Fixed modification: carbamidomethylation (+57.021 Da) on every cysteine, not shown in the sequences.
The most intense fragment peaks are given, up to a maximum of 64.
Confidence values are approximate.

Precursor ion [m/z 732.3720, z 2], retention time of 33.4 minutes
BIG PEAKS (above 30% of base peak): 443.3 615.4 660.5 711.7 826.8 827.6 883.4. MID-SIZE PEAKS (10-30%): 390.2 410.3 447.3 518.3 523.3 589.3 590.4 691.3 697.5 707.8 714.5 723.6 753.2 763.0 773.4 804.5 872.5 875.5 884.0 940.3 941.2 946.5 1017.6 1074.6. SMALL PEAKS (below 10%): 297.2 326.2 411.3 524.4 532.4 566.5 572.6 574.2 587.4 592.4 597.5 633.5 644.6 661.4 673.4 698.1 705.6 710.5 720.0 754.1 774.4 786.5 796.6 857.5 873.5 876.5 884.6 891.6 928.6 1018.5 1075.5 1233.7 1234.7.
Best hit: TEFDVVLAAAGDQK 99%
Mass error: -0.6 ppm; Matched intensity: 34%; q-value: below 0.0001; From protein: Large ribosomal subunit protein bL12 (rplL, A0A0U3G159); Location: 58-71; Protein's organism: Eubacterium limosum; Order taken from the database: T1-E2, F3-V5, D12-K14
Fragment assignments: 660.5 (y7) | 589.3 (y6) | 773.4 (y8) | 518.3 (y5) | 447.3 (y4) | 723.6 (parent-H2O(2+)) | 1017.6 (b10) | 872.5 (y9) | 946.5 (b9) | 875.5 (b8) | 1074.6 (b11) | 691.3 (b6) | 390.2 (y3) | 804.5 (b7) | 592.4 (b5) | 661.4 (y7 iso1) | 873.5 (y9 iso1) | 876.5 (b8 iso1) | 857.5 (b8-H2O) | 1018.5 (b10 iso1) | 1233.7 (y12) | 786.5 (b7-H2O) | 1075.5 (b11 iso1) | 928.6 (b9-H2O) | 774.4 (y8 iso1) | 673.4 (b6-H2O) | 1234.7 (y12 iso1) | 574.2 (b5-H2O)

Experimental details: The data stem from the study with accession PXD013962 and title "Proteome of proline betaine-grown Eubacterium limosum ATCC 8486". Taxonomy: Eubacterium limosum. Sample details: strain: ATCC 8486; material: cells; medium: defined medium with 50 mM proline betaine; treatment: growth substrate proline betaine. Enzyme used for proteolysis: trypsin. Instrument used: Orbitrap Fusion. Fragment m/z values are accurate only to about 0.5.